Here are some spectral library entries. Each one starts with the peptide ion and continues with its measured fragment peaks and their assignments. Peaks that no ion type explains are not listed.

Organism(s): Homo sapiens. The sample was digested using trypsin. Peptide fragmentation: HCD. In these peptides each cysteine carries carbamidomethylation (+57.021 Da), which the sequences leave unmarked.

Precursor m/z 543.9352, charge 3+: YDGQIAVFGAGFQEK
101.0715/102 (immonium Q)
120.0812/1000 (immonium F)
129.0662/55 (internal-GA)
129.1026/283 (y1-H2O)
130.0866/49 (y1-NH3)
136.0760/234 (immonium Y)
143.1181/153 (internal-AV-CO)
147.1130/74 (y1)
157.1337/27 (internal-IA-CO)
171.1130/54 (internal-AV)
177.1025/68 (internal-FG-CO)
185.1288/36 (internal-IA)
186.0876/80 (internal-GQ)
205.0975/113 (internal-FG)
258.1087/43 (internal-QE)
258.1450/40 (y2-H2O)
276.1348/45 (internal-FQ)
276.1558/43 (y2)
279.0977/69 (b2)
299.1718/39 (internal-GQI)
301.1147/84 (internal-DGQ)
333.1562/56 (internal-GFQ)
370.2082/30 (internal-GQIA)
386.2036/63 (y3-H2O)
387.1871/71 (y3-NH3)
404.2155/51 (y3)
414.1985/47 (internal-DGQI)
464.1784/120 (b4)
549.2664/31 (a5)
551.2825/60 (y4)
577.2625/85 (b5)
608.3051/235 (y5)
648.2988/89 (b6)
679.3419/153 (y6)
736.3631/421 (y7)
747.3660/52 (b7)
883.4315/203 (y8)
982.5002/42 (y9)
Estimated probability: 0.99